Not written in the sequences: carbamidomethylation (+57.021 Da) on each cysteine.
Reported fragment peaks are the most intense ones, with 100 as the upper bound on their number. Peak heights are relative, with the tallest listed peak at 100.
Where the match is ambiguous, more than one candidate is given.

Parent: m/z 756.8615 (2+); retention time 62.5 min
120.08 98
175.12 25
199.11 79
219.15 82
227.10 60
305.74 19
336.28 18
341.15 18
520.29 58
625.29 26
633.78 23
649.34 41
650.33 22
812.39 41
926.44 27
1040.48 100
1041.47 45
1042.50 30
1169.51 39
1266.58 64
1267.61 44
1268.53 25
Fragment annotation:
* 175.12 = y_1 +R
* 520.29 = y_4 +TMI
* 649.34 = y_5 +E
* 812.39 = y_6 +Y
* 926.44 = y_7 +N
* 1040.48 = y_8 +N
* 1266.58 = y_10 +PE
* 625.29 = y_10-NH3++
* 219.15 = a_2
* 199.11 = int. PE-CO
* 227.10 = int. PE
* 341.15 = int. PEN
* 120.08 = immonium F
Best candidate: FVPENNYETMIR, almost certain, 99%
Modified residues: none
Monoisotopic mass: 1511.7079 Da
Mass error: +0.4 ppm
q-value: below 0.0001
Neutral mass: 1511.708 Da

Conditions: Species listed for the study: Streptococcus pneumoniae TIGR4 and Streptococcus pneumoniae D39. The sample: strain: D39; genotype: wild type; material: cell lysate; extract: size-exclusion fractions 4-5, >10 kDa, SDS-PAGE band. The peptides result from digestion with trypsin. Instrument of acquisition: Q Exactive HF.